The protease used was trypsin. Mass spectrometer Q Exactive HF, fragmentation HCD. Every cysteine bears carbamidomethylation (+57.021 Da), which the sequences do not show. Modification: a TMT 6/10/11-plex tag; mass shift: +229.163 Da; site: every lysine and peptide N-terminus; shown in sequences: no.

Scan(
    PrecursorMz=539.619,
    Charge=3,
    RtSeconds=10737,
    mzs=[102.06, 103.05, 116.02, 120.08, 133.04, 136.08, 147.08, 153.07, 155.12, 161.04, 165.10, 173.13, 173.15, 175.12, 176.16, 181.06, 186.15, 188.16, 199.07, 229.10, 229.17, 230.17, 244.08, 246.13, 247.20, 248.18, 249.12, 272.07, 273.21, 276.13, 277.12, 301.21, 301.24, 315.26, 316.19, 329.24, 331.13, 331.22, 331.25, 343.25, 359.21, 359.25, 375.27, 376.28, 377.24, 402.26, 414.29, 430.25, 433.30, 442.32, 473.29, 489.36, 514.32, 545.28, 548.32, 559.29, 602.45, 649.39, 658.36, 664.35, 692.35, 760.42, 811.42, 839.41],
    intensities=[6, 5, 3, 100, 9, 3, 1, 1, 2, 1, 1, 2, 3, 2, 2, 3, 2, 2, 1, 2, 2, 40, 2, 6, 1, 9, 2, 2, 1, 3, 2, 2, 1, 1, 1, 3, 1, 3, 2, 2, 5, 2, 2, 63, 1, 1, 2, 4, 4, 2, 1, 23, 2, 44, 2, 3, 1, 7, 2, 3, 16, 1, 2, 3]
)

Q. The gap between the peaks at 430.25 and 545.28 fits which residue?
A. A gap of 115.03 fits aspartate (D), residue mass 115.03.

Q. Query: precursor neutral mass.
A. It is 1615.835 Da, since (m/z − 1.00728) × 3 gives that value.

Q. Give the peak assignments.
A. 102.06 immonium E, 120.08 immonium F, 133.04 immonium C(cam), 230.17 whole tag, 249.12 int(FE-CO), 277.12 int(FE), 331.22 a1, 359.21 b1, 359.25 y1-NH3, 376.28 y1, 402.26 a2, 430.25 b2, 489.36 y2, 545.28 b3, 649.39 y3, 664.35 a4, 692.35 b4, 760.42 y4-H2O, 811.42 a5, 839.41 b5

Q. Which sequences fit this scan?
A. EADFFECLK
Match probability: 0.99

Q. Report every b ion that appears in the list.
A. b1, b2, b3, b4 and b5.